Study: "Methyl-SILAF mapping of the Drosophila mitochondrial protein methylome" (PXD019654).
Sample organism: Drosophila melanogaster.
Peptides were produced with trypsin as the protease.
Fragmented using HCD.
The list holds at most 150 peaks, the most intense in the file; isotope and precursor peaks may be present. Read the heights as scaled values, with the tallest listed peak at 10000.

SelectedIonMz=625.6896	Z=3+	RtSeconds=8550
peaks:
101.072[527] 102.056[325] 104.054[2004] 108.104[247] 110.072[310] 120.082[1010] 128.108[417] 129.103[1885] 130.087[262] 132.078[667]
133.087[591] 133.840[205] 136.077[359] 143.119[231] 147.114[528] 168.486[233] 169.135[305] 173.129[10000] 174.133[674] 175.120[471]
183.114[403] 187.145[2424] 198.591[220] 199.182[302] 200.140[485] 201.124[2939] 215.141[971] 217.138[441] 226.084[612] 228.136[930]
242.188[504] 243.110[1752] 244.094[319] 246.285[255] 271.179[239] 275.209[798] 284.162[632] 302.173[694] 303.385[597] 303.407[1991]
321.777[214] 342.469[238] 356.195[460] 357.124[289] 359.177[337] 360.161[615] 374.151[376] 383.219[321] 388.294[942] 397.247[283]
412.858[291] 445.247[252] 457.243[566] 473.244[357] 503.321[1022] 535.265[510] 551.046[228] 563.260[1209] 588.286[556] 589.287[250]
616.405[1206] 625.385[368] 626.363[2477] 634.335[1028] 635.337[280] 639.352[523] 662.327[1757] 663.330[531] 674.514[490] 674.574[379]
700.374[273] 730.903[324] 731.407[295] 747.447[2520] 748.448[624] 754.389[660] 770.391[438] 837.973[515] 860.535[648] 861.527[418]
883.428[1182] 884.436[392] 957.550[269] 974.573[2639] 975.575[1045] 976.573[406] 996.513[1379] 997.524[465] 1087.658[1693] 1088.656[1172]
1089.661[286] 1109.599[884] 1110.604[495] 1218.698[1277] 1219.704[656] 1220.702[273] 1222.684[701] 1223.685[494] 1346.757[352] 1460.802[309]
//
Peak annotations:
mz,ion
101.072,immonium Q
104.054,immonium M
129.103,y1-H2O
130.087,y1-NH3
147.114,y1
173.129,a2
174.133,a2 13C
183.114,b2-H2O
187.145,internal LT-CO
200.140,internal LN-CO
201.124,b2
215.141,internal LT
228.136,internal LN
242.188,internal LK
243.110,internal NQ
275.209,y2
284.162,b3-H2O
302.173,b3
356.195,internal LNQ
359.177,internal MIN
360.161,internal MLD
374.151,internal NQM
388.294,y3
397.247,b4-H2O
457.243,internal TLNQ
473.244,internal IMLD
503.321,y4
616.405,y5
639.352,b6-H2O
730.903,y12++
731.407,y12++ 13C
747.447,y6
748.448,y6 13C
770.391,b7-H2O
837.973,y14++
860.535,y7
957.550,y8-NH3
974.573,y8
975.575,y8 13C
976.573,y8 13C2
1087.658,y9
1088.656,y9 13C
1089.661,y9 13C2
1218.698,y10
1219.704,y10 13C
1220.702,y10 13C2
1346.757,y11
1460.802,y12
Likeliest peptide: SLTLNQMINIMLDLKK
Confidence: 99%
Chemical formula: C82H147N21O24S2; Mass error: +5.4 ppm; Bonds covered: 14 of 15; From protein: Mitochondrial ribonuclease P protein 1 homolog (rswl, Q7JUX9); Residues: 340-355; Protein's organism: Drosophila melanogaster; Observed mass: 1874.047 Da; Order not shown by the fragments: S1-L2